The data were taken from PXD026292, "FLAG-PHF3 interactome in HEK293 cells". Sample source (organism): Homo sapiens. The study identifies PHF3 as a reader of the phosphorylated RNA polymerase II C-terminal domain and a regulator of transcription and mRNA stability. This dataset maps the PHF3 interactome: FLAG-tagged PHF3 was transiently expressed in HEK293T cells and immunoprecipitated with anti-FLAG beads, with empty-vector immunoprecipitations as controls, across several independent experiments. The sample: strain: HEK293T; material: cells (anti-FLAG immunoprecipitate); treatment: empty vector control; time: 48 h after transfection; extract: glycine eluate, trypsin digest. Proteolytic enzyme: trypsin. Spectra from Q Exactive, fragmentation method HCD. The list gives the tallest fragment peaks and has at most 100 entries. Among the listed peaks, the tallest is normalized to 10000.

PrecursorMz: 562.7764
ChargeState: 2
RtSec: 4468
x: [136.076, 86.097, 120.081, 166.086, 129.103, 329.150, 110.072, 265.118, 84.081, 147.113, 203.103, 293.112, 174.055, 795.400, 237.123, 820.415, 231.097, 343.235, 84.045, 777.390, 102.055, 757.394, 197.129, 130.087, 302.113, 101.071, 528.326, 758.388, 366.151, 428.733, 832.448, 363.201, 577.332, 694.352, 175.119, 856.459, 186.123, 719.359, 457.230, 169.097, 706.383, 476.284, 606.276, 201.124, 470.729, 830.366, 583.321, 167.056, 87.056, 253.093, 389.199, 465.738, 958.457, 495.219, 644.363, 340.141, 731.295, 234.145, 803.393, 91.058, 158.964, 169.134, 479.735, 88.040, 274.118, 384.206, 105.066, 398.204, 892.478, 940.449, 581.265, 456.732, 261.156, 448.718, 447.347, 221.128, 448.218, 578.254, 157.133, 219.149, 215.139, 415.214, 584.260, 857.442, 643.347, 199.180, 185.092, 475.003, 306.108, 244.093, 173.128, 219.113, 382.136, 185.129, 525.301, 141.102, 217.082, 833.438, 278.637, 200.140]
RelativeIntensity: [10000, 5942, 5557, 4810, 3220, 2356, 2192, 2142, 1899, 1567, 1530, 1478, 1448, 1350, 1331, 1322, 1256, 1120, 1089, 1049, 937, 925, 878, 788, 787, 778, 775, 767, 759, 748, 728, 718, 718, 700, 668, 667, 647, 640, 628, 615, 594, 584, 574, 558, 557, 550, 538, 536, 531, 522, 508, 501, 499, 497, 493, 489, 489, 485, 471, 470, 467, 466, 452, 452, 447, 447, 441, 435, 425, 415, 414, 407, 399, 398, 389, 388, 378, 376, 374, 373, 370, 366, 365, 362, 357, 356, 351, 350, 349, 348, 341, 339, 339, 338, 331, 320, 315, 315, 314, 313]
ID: YELLSEENK
Chance of being right: 0.80
Could also be: another sequence or form 0.20
Precursor neutral mass: 1123.538 Da
Explained peaks: 84.045: imm E-H2O, 84.081: imm K-NH3, 86.097: imm L/I, 87.056: imm N, 102.055: imm E, 129.103: y1-H2O, 130.087: y1-NH3, 136.076: imm Y, 147.113: y1, 261.156: y2, 265.118: a2, 293.112: b2, 606.276: y5, 719.359: y6, 832.448: y7